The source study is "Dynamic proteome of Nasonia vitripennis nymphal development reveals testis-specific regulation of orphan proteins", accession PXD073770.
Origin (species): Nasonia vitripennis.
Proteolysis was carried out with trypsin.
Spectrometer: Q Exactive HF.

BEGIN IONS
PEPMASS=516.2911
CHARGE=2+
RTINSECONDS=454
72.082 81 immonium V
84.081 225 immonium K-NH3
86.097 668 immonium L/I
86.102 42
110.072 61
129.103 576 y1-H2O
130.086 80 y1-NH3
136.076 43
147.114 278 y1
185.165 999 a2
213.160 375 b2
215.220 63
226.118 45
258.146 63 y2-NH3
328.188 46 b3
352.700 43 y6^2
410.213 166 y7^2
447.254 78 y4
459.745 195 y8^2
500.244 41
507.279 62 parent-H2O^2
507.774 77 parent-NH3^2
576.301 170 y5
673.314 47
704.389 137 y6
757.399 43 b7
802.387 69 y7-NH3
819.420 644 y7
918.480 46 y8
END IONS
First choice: LVDKETAQK
Confidence in the match: almost certain, 99%
PTMs: none
Molecular formula: C44H78N12O16
Matched intensity: 94%
Backbone bonds with an ion: 7 of 8
Source protein: DJ-1/PfpI domain-containing protein (A0A7M7QSU8)
Measured neutral mass: 1030.568 Da